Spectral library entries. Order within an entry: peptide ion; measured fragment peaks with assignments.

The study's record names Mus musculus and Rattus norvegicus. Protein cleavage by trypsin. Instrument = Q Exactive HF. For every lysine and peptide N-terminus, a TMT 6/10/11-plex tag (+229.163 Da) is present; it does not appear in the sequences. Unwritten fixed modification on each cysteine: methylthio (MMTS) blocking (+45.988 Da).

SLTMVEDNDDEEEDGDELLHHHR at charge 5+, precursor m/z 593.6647
m/z=110.071 abundance=454 label=immonium H
m/z=120.080 abundance=92
m/z=158.092 abundance=89 label=y1-NH3
m/z=167.054 abundance=84
m/z=173.055 abundance=101 label=internal-DG
m/z=175.118 abundance=518 label=y1
m/z=181.059 abundance=156
m/z=185.055 abundance=121
m/z=199.070 abundance=100
m/z=201.122 abundance=77
m/z=217.081 abundance=93 label=internal-ED-CO
m/z=227.065 abundance=173 label=internal-ED-H2O
m/z=230.076 abundance=161 label=internal-DN
m/z=230.169 abundance=668 label=intact tag
m/z=239.093 abundance=223
m/z=241.080 abundance=133
m/z=245.075 abundance=154 label=internal-ED
m/z=258.097 abundance=97
m/z=272.170 abundance=212
m/z=275.123 abundance=241 label=internal-HH
m/z=285.008 abundance=352
m/z=288.081 abundance=113 label=internal-DGD
m/z=289.206 abundance=106 label=a1
m/z=293.650 abundance=73 label=y4++
m/z=299.060 abundance=218
m/z=302.096 abundance=78 label=internal-EDG
m/z=312.176 abundance=292 label=y2
m/z=317.200 abundance=424 label=b1
m/z=328.076 abundance=89
m/z=341.107 abundance=94
m/z=355.068 abundance=650
m/z=376.273 abundance=153
m/z=402.289 abundance=175 label=a2
m/z=406.263 abundance=77
m/z=418.992 abundance=87
m/z=430.283 abundance=569 label=b2
m/z=432.208 abundance=72 label=y3-NH3
m/z=439.106 abundance=77
m/z=449.234 abundance=493 label=y3
m/z=456.134 abundance=83
m/z=471.254 abundance=80 label=y7++
m/z=487.306 abundance=167
m/z=503.336 abundance=128 label=a3
m/z=513.320 abundance=419 label=b3-H2O
m/z=531.331 abundance=999 label=b3
m/z=557.278 abundance=257 label=y9++
m/z=560.839 abundance=113
m/z=561.340 abundance=469
m/z=562.262 abundance=442
m/z=586.292 abundance=435 label=y4
m/z=614.791 abundance=349 label=y10++
m/z=634.374 abundance=129 label=a4
m/z=644.361 abundance=173 label=b4-H2O
m/z=662.371 abundance=809 label=b4
m/z=670.305 abundance=138 label=y11-H2O++
m/z=679.312 abundance=239 label=y11++
m/z=699.375 abundance=211 label=y5
m/z=734.828 abundance=109 label=y12-H2O++
m/z=743.831 abundance=138 label=y12++
m/z=761.439 abundance=297 label=b5
m/z=799.348 abundance=83 label=y13-H2O++
m/z=808.356 abundance=83 label=y13++
m/z=808.854 abundance=100 label=y13++ 13C
m/z=890.482 abundance=75 label=b6
Confidence: confident, 99%

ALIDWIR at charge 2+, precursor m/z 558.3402
m/z=112.086 abundance=31 label=immonium R-NH3
m/z=116.070 abundance=97
m/z=120.080 abundance=155
m/z=132.080 abundance=72
m/z=146.091 abundance=26
m/z=156.112 abundance=44
m/z=157.133 abundance=27
m/z=158.091 abundance=138 label=y1-NH3
m/z=159.091 abundance=553 label=immonium W
m/z=173.148 abundance=34
m/z=175.118 abundance=588 label=y1
m/z=175.156 abundance=23
m/z=183.111 abundance=22
m/z=184.096 abundance=78
m/z=186.152 abundance=28
m/z=187.085 abundance=69
m/z=188.158 abundance=81
m/z=199.179 abundance=70
m/z=200.142 abundance=25
m/z=214.152 abundance=20
m/z=227.153 abundance=27
m/z=230.158 abundance=35
m/z=230.169 abundance=722 label=intact tag
m/z=247.127 abundance=42
m/z=255.147 abundance=42
m/z=271.175 abundance=99 label=y2-NH3
m/z=272.175 abundance=155
m/z=273.210 abundance=174 label=a1
m/z=274.117 abundance=25 label=internal-DW-CO
m/z=288.201 abundance=82 label=y2
m/z=301.205 abundance=453 label=b1
m/z=302.111 abundance=35 label=internal-DW
m/z=316.216 abundance=22
m/z=342.199 abundance=32 label=internal-LID
m/z=343.168 abundance=23
m/z=344.210 abundance=78
m/z=365.237 abundance=34
m/z=376.272 abundance=21
m/z=386.293 abundance=119 label=a2
m/z=393.230 abundance=78
m/z=412.231 abundance=29
m/z=414.288 abundance=393 label=b2
m/z=430.259 abundance=36
m/z=457.253 abundance=31 label=y3-NH3
m/z=458.254 abundance=153
m/z=474.280 abundance=707 label=y3
m/z=493.301 abundance=34
m/z=527.371 abundance=162 label=b3
m/z=546.283 abundance=32
m/z=570.413 abundance=31
m/z=571.337 abundance=111
m/z=621.341 abundance=104
m/z=641.396 abundance=29
m/z=642.398 abundance=999 label=b4
m/z=685.422 abundance=27
m/z=721.409 abundance=61
m/z=800.482 abundance=30 label=a5
m/z=815.474 abundance=85 label=y6
m/z=828.476 abundance=302 label=b5
m/z=886.510 abundance=91
m/z=941.565 abundance=79 label=b6
m/z=957.545 abundance=103
m/z=958.545 abundance=300
m/z=960.556 abundance=198
Confidence: confident, 99%

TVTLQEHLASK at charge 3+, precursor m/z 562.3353
m/z=110.071 abundance=999 label=immonium H
m/z=112.086 abundance=29
m/z=116.070 abundance=32
m/z=120.080 abundance=188
m/z=158.091 abundance=112
m/z=173.148 abundance=35
m/z=175.118 abundance=184
m/z=187.070 abundance=25
m/z=188.158 abundance=42
m/z=207.111 abundance=142
m/z=221.102 abundance=113
m/z=223.154 abundance=55 label=y2-H2O++
m/z=230.169 abundance=562 label=intact tag
m/z=235.106 abundance=30
m/z=241.081 abundance=26
m/z=245.075 abundance=37
m/z=249.096 abundance=46 label=internal-EH-H2O
m/z=251.148 abundance=52 label=internal-HL
m/z=267.108 abundance=35 label=internal-EH
m/z=273.211 abundance=33
m/z=287.189 abundance=36
m/z=303.221 abundance=43 label=a1
m/z=313.706 abundance=27
m/z=331.216 abundance=254 label=b1
m/z=344.248 abundance=25
m/z=376.273 abundance=215 label=y1
m/z=392.745 abundance=123 label=y5++
m/z=402.289 abundance=52 label=a2
m/z=412.274 abundance=28 label=b2-H2O
m/z=416.231 abundance=223
m/z=430.284 abundance=307 label=b2
m/z=451.261 abundance=33
m/z=463.304 abundance=357 label=y2
m/z=487.305 abundance=123
m/z=503.336 abundance=31 label=a3
m/z=505.792 abundance=207
m/z=510.783 abundance=34 label=b7-H2O++
m/z=513.321 abundance=177 label=b3-H2O
m/z=519.790 abundance=541 label=b7++
m/z=531.331 abundance=504 label=b3
m/z=534.342 abundance=938 label=y3
m/z=545.274 abundance=133
m/z=576.331 abundance=156 label=b8++
m/z=579.322 abundance=47
m/z=602.294 abundance=193
m/z=611.847 abundance=77 label=b9++
m/z=616.418 abundance=51 label=a4
m/z=626.406 abundance=37 label=b4-H2O
m/z=639.362 abundance=49
m/z=644.413 abundance=287 label=b4
m/z=647.425 abundance=446 label=y4
m/z=661.440 abundance=97
m/z=687.383 abundance=36
m/z=708.362 abundance=178
m/z=715.380 abundance=34
m/z=764.936 abundance=81
m/z=766.442 abundance=33
m/z=772.471 abundance=215 label=b5
m/z=784.481 abundance=82 label=y5
m/z=873.519 abundance=45 label=a6
m/z=901.514 abundance=581 label=b6
m/z=965.460 abundance=43
m/z=966.465 abundance=108
m/z=968.469 abundance=96
Confidence: confident, 99%

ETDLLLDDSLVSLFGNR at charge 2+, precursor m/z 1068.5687
m/z=112.087 abundance=21 label=immonium R-NH3
m/z=120.080 abundance=175 label=immonium F
m/z=158.091 abundance=31 label=y1-NH3
m/z=158.136 abundance=21
m/z=172.059 abundance=31
m/z=173.128 abundance=45 label=internal-SL-CO
m/z=175.118 abundance=126 label=y1
m/z=176.158 abundance=27
m/z=186.153 abundance=29
m/z=187.106 abundance=21 label=internal-VS
m/z=188.158 abundance=38
m/z=195.075 abundance=33
m/z=199.179 abundance=26
m/z=201.122 abundance=105 label=internal-SL
m/z=217.080 abundance=41 label=internal-TD
m/z=229.117 abundance=104 label=internal-DL
m/z=230.169 abundance=545 label=intact tag
m/z=231.060 abundance=25 label=internal-DD
m/z=255.107 abundance=37
m/z=283.164 abundance=137
m/z=298.139 abundance=30
m/z=300.080 abundance=51 label=internal-DDS-H2O
m/z=318.092 abundance=27 label=internal-DDS
m/z=328.148 abundance=27
m/z=329.155 abundance=36 label=y3-NH3
m/z=331.216 abundance=186 label=a1
m/z=344.142 abundance=36 label=internal-LDD
m/z=359.210 abundance=195 label=b1
m/z=382.232 abundance=36
m/z=386.506 abundance=29
m/z=388.217 abundance=124
m/z=413.164 abundance=39
m/z=432.263 abundance=32 label=a2
m/z=453.270 abundance=32
m/z=459.196 abundance=31
m/z=460.257 abundance=146 label=b2
m/z=476.224 abundance=38 label=y4-NH3
m/z=503.299 abundance=39
m/z=575.284 abundance=999 label=b3
m/z=610.812 abundance=35
m/z=615.268 abundance=34
m/z=688.366 abundance=291 label=b4
m/z=693.364 abundance=124 label=y6
m/z=801.450 abundance=241 label=b5
m/z=809.383 abundance=104
m/z=914.536 abundance=50 label=b6
m/z=992.546 abundance=293 label=y9
m/z=1029.562 abundance=145 label=b7
m/z=1036.478 abundance=614
m/z=1059.563 abundance=157 label=p-H2O++
m/z=1060.066 abundance=270 label=p-H2O++ 13C
m/z=1107.572 abundance=222 label=y10
m/z=1144.593 abundance=217 label=b8
m/z=1148.546 abundance=40
m/z=1222.602 abundance=129 label=y11
m/z=1262.566 abundance=142
m/z=1291.740 abundance=53
m/z=1335.686 abundance=128 label=y12
m/z=1448.754 abundance=106 label=y13
m/z=1561.853 abundance=190 label=y14
m/z=1777.934 abundance=91 label=y16
m/z=1915.833 abundance=46
m/z=1978.000 abundance=89
m/z=1979.010 abundance=122
Confidence: confident, 99%

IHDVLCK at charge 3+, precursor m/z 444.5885
m/z=110.071 abundance=824 label=immonium H
m/z=120.080 abundance=10
m/z=149.044 abundance=24
m/z=152.070 abundance=14
m/z=167.054 abundance=88
m/z=173.149 abundance=43
m/z=175.156 abundance=12
m/z=176.159 abundance=46
m/z=181.107 abundance=10
m/z=186.152 abundance=48
m/z=187.107 abundance=113
m/z=188.159 abundance=61
m/z=218.664 abundance=54
m/z=225.041 abundance=45
m/z=226.159 abundance=43
m/z=226.661 abundance=634
m/z=229.166 abundance=16
m/z=230.169 abundance=999 label=intact tag
m/z=240.646 abundance=25
m/z=240.659 abundance=541 label=b2++
m/z=247.194 abundance=14
m/z=248.179 abundance=11
m/z=253.091 abundance=66 label=internal-HD
m/z=262.180 abundance=98
m/z=275.170 abundance=15
m/z=284.174 abundance=50
m/z=297.670 abundance=46
m/z=298.172 abundance=987 label=b3++
m/z=315.257 abundance=378 label=a1
m/z=324.703 abundance=44
m/z=333.708 abundance=386
m/z=342.249 abundance=22
m/z=342.269 abundance=18
m/z=342.994 abundance=27
m/z=343.252 abundance=799 label=b1
m/z=347.706 abundance=181 label=b4++
m/z=359.026 abundance=378
m/z=376.273 abundance=344 label=y1
m/z=390.247 abundance=14
m/z=452.315 abundance=58 label=a2
m/z=459.972 abundance=14
m/z=480.310 abundance=237 label=b2
m/z=524.268 abundance=25
m/z=525.270 abundance=918 label=y2
m/z=527.266 abundance=43
m/z=594.331 abundance=20
m/z=595.337 abundance=686 label=b3
m/z=637.356 abundance=17
m/z=638.353 abundance=529 label=y3
m/z=640.352 abundance=18
m/z=668.135 abundance=15
m/z=694.404 abundance=160 label=b4
m/z=737.421 abundance=83 label=y4
m/z=1129.556 abundance=17
Confidence: confident, 99%

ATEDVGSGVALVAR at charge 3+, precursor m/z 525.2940
m/z=114.066 abundance=40
m/z=120.080 abundance=85
m/z=136.075 abundance=51
m/z=143.117 abundance=36 label=internal-VA-CO
m/z=156.076 abundance=36
m/z=157.096 abundance=54 label=internal-VG
m/z=157.133 abundance=81 label=internal-AL-CO
m/z=158.091 abundance=85 label=y1-NH3
m/z=171.021 abundance=76
m/z=171.112 abundance=45 label=internal-VA
m/z=175.118 abundance=208 label=y1
m/z=184.071 abundance=60
m/z=185.128 abundance=105 label=internal-AL
m/z=188.048 abundance=206
m/z=188.066 abundance=94
m/z=188.159 abundance=34
m/z=198.032 abundance=300
m/z=216.042 abundance=310
m/z=228.133 abundance=45 label=internal-GVA
m/z=229.128 abundance=90 label=y2-NH3
m/z=230.169 abundance=366 label=intact tag
m/z=231.096 abundance=59 label=internal-TE
m/z=244.128 abundance=44 label=internal-VGS
m/z=246.154 abundance=62 label=y2
m/z=255.144 abundance=38
m/z=273.211 abundance=76 label=a1
m/z=284.195 abundance=41 label=internal-VAL
m/z=301.205 abundance=132 label=b1
m/z=328.196 abundance=47 label=y3-NH3
m/z=345.100 abundance=80
m/z=345.223 abundance=138 label=y3
m/z=358.226 abundance=36
m/z=363.109 abundance=68
m/z=373.197 abundance=39
m/z=374.258 abundance=42 label=a2
m/z=376.273 abundance=217
m/z=402.252 abundance=124 label=b2
m/z=436.218 abundance=52
m/z=458.306 abundance=237 label=y4
m/z=464.730 abundance=54
m/z=498.179 abundance=32
m/z=503.299 abundance=65 label=a3
m/z=523.342 abundance=229
m/z=529.343 abundance=522 label=y5
m/z=531.294 abundance=169 label=b3
m/z=548.322 abundance=32
m/z=574.339 abundance=54
m/z=620.392 abundance=32
m/z=628.311 abundance=45 label=b4-H2O
m/z=628.411 abundance=64 label=y6
m/z=645.319 abundance=61
m/z=646.321 abundance=999 label=b4
m/z=685.433 abundance=164 label=y7
m/z=686.398 abundance=142
m/z=745.389 abundance=151 label=b5
m/z=772.463 abundance=84 label=y8
m/z=802.411 abundance=98 label=b6
m/z=811.474 abundance=67 label=y9-H2O
m/z=829.484 abundance=186 label=y9
m/z=833.471 abundance=99
m/z=862.518 abundance=40
m/z=889.443 abundance=40 label=b7
m/z=928.451 abundance=47 label=b8-H2O
m/z=946.463 abundance=169 label=b8
Confidence: confident, 99%